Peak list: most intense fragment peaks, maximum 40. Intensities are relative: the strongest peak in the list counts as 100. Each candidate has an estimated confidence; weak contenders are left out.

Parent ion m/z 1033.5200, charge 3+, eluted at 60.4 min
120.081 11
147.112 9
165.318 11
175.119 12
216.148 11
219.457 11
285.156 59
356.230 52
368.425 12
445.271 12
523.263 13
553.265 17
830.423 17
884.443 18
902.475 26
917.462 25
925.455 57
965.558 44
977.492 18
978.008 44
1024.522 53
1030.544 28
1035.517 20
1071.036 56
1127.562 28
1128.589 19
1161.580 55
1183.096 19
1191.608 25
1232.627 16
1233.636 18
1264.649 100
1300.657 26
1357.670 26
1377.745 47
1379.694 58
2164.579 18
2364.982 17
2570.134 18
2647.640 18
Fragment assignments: 175.119 is y1 +R | 925.455 is y8 | 1024.522 is y9 +V | 1161.580 is y10 +H | 1232.627 is y11 +A | 1379.694 is y12 +F | 978.008 is y17²⁺ | 1035.517 is y18²⁺ +D | 1071.036 is y19²⁺ +A | 1127.562 is y20²⁺ +L | 1191.608 is y21²⁺ +Q | 1300.657 is y23²⁺ +AF | 285.156 is b3 +LGN | 884.443 is y15-NH3²⁺ | 1183.096 is y21-NH3²⁺ | 553.265 is b6-NH3 | 120.081 is imm. F | 1233.636 is y11+i
Suggested sequence: LGNVDAFQLADGLQ(deam)YIFAHVGQLTGMYR 90%
Intensity explained: 52% | Protein match: Pre-mRNA-processing-splicing factor 8 (PRPF8, Q6P2Q9) | Organism: Homo sapiens | Order not shown by the fragments: L1-N3, V4-D5, A6-F7, G12-I16, G21-Y27

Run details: The origin of the sample is Homo sapiens. Enzymatic digestion was performed using trypsin. Ions fragmented via HCD.